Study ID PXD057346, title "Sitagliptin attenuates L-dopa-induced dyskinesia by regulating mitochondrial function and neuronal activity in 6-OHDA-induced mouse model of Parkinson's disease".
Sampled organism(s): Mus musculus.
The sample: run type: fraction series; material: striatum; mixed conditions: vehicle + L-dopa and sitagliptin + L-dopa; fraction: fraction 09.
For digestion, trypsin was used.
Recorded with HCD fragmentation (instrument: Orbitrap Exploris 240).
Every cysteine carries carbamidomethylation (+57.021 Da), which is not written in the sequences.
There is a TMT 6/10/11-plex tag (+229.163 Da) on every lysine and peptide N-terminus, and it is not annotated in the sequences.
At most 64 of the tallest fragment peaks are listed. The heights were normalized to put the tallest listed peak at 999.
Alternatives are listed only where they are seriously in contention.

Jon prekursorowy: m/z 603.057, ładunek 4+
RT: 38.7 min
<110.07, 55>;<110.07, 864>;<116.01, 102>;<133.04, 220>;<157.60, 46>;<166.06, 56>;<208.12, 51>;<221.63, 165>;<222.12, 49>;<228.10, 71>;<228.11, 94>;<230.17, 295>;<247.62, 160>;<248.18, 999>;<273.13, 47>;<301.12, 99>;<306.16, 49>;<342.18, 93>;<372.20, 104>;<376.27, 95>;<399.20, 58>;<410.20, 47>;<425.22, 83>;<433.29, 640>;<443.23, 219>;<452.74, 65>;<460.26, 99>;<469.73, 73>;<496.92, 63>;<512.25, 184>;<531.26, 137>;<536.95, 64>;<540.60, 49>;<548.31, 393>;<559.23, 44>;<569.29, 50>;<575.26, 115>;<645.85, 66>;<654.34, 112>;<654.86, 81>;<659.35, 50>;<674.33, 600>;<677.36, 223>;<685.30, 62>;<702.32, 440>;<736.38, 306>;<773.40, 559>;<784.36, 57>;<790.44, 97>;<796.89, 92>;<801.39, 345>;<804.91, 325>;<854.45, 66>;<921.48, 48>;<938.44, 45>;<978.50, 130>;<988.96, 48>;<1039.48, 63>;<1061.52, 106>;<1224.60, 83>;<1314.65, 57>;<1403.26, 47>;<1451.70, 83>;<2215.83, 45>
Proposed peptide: RGQTCVVHYTGMLEDGK (90%)
Modifications: only the fixed ones | Formula: C97[13C]8H171N27[15N]2O31S2 | Intensity explained: 38% | Cleavages seen: 7 of 16 | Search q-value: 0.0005 | Source protein: Peptidyl-prolyl cis-trans isomerase FKBP1A (Fkbp1a, P26883) | Residues: 19-35 | Precursor neutral mass: 2408.199 Da | Stretches of unproven order: R1-T10
Matched peaks: 376.27 = y1; 433.29 = y2; 548.31 = y3; 677.36 = y4; 790.44 = y5; 921.48 = y6; 978.50 = y7; 496.92 = b11(3+); 540.60 = b12(3+); 988.96 = b15(2+); 659.35 = y4-H2O; 1061.52 = y8-H2O; 531.26 = y8-H2O(2+); 1224.60 = y9-H2O; 801.39 = b12-H2O(2+); 110.07 = immonium H; 133.04 = immonium C(cam); 230.17 = intact tag